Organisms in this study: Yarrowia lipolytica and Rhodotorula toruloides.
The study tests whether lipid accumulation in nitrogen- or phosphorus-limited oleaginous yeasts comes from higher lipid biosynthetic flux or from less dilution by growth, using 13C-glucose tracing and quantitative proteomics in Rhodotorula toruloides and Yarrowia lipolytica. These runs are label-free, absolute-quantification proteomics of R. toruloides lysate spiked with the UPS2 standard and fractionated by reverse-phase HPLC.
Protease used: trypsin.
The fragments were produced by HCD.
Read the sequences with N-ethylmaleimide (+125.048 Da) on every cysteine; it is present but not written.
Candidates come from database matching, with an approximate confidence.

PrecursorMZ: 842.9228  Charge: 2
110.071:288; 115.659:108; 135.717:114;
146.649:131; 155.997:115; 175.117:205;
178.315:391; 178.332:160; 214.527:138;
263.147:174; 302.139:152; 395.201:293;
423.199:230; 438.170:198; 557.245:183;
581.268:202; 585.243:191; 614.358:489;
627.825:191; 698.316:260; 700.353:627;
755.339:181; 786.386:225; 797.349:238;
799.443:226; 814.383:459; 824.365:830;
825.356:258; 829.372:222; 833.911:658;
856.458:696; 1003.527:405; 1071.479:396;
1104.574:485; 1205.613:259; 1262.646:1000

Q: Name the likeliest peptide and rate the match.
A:
#1 LGDHGTTFGGQPLQTR: secure, 99%

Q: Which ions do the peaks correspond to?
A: immonium H = 110.071, y1 = 175.117, a4 = 395.201, b4 = 423.199, b6 = 581.268, y5 = 614.358, y13²⁺ = 700.353, y15²⁺ = 786.386, y7 = 799.443, b8 = 829.372, parent-H2O²⁺ = 833.911, y8 = 856.458, y9 = 1003.527, b11 = 1071.479, y10 = 1104.574, y11 = 1205.613, y12 = 1262.646

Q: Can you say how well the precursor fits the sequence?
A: The calculated value is m/z 842.9237, and the resulting error is -1.1 ppm.